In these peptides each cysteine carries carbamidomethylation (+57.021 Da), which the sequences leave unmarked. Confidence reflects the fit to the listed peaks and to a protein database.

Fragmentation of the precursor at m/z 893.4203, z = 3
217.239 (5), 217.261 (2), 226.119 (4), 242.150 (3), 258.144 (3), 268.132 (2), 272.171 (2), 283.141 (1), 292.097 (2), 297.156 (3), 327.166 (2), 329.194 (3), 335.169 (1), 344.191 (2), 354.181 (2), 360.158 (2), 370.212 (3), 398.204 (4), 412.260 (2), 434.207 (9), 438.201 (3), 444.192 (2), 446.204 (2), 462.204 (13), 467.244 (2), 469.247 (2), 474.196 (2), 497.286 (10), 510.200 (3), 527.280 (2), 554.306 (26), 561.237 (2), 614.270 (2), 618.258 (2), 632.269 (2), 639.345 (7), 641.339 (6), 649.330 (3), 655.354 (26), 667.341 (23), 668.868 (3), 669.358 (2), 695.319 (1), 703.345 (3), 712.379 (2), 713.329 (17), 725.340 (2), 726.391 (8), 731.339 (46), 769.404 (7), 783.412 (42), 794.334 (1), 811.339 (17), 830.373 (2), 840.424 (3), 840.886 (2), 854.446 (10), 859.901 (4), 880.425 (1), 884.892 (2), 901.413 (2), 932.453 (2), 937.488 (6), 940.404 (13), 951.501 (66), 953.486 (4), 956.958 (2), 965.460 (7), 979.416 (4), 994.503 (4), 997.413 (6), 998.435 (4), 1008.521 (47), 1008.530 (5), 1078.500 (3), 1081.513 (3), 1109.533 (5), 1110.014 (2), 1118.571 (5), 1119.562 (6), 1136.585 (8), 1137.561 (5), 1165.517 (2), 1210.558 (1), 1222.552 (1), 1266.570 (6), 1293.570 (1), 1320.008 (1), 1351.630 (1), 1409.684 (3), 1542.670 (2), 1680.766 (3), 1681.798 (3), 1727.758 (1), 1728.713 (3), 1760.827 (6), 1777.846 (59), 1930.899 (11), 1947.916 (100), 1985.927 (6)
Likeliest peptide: GLSGM[Oxidation]P[Oxidation]GVP[Oxidation]GPP[Oxidation]GTSGEQGPAGATGPAGPR, probability 0.70; else other, probability 0.30
Measured neutral mass: 2677.239 Da
Peak labels: 226.119 = internal-GPA, 258.144 = b3, 268.132 = internal-P[Oxidation]GP, 272.171 = y2, 283.141 = internal-QGP, 292.097 = internal-SGM[Oxidation], 297.156 = b4-H2O, 327.166 = internal-GVP[Oxidation]G, 329.194 = y3, 398.204 = b5-CH4SO, 434.207 = a5, 438.201 = internal-P[Oxidation]GPP[Oxidation]G, 444.192 = b5-H2O, 462.204 = b5, 467.244 = y11-H2O++, 497.286 = y5, 554.306 = y6, 614.270 = b7-H2O, 632.269 = b7, 655.354 = y7, 667.341 = b8-CH4SO, 703.345 = a8, 713.329 = b8-H2O, 726.391 = y8, 731.339 = b8, 783.412 = y9, 840.886 = y19++, 854.446 = y10, 880.425 = y20-H2O++, 901.413 = b10, 951.501 = y11, 965.460 = y22-H2O++, 1008.521 = y12, 1118.571 = y13-H2O, 1119.562 = y13-NH3, 1136.585 = y13, 1409.684 = y16, 1542.670 = b17, 1680.766 = y19, 1727.758 = b19, 1760.827 = y20-NH3, 1777.846 = y20, 1930.899 = y22-NH3, 1947.916 = y22

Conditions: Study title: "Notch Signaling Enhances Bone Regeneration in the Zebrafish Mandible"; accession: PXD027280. Organism: Danio rerio. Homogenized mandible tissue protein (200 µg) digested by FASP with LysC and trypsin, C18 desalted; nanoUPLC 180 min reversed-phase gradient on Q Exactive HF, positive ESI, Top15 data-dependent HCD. Recorded for this sample: material: regenerating mandible tissue. The protease used was trypsin. Measured on Q Exactive HF. Fragments with a clear isotope pattern were recalculated as singly charged ions.